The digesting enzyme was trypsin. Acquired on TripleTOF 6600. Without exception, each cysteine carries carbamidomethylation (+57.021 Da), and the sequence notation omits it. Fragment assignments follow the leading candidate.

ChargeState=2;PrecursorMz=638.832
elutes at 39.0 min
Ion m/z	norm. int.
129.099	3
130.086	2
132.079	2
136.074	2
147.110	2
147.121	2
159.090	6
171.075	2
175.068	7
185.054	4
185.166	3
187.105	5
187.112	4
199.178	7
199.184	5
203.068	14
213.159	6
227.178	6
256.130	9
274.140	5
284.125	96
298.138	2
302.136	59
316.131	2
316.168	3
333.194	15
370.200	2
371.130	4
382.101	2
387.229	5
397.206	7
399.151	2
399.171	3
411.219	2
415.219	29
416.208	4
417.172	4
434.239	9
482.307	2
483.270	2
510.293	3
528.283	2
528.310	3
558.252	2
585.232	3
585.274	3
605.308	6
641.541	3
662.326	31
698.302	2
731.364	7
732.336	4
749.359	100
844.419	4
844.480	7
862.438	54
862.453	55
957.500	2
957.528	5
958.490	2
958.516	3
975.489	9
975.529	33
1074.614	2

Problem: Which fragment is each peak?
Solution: 147.110 (y1), 333.194 (y2), 434.239 (y3), 605.308 (y5), 662.326 (y6), 749.359 (y7), 862.438 (y8), 975.529 (y9), 1074.614 (y10), 203.068 (b2), 302.136 (b3), 415.219 (b4), 528.310 (b5), 130.086 (y1-NH3), 316.168 (y2-NH3), 731.364 (y7-H2O), 732.336 (y7-NH3), 844.419 (y8-H2O), 957.528 (y9-H2O), 958.490 (y9-NH3), 185.054 (b2-H2O), 284.125 (b3-H2O), 397.206 (b4-H2O), 510.293 (b5-H2O), 175.068 (a2), 274.140 (a3), 387.229 (a4), 185.166 (int(VL-CO)), 187.105 (int(SV)), 199.184 (int(LL-CO)), 213.159 (int(VL)), 227.178 (int(LL)), 316.131 (int(SGGN)), 159.090 (immonium W), 958.516 (y9-H2O isotope)

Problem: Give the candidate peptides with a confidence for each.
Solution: DSVLLSGGNTWK, 99%

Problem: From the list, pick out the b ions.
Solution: b2, b3, b4 and b5.